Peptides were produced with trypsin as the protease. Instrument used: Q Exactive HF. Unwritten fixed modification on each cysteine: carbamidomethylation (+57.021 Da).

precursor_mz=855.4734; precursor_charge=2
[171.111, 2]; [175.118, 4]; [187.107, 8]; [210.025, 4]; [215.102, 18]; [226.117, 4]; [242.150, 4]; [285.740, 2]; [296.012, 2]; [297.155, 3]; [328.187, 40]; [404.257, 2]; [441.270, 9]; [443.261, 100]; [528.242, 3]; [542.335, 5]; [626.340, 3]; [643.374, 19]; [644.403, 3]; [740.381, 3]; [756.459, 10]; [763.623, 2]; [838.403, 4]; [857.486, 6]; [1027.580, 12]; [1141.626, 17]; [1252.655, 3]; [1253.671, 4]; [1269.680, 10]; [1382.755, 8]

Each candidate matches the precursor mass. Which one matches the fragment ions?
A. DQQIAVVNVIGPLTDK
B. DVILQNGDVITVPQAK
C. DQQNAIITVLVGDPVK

Selected: B, DVILQNGDVITVPQAK. Tally of matched b and y ions: 0 for A, 11 for B and 0 for C.

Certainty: 99%
Annotation: 443.261 [y4], 542.335 [y5], 643.374 [y6], 756.459 [y7], 1027.580 [y10], 1141.626 [y11], 1269.680 [y12], 1382.755 [y13], 215.102 [b2], 328.187 [b3], 441.270 [b4], 1252.655 [y12-NH3], 838.403 [b8-NH3], 187.107 [a2], 226.117 [int(PQ)], 242.150 [int(LQ)], 297.155 [int(PQA)]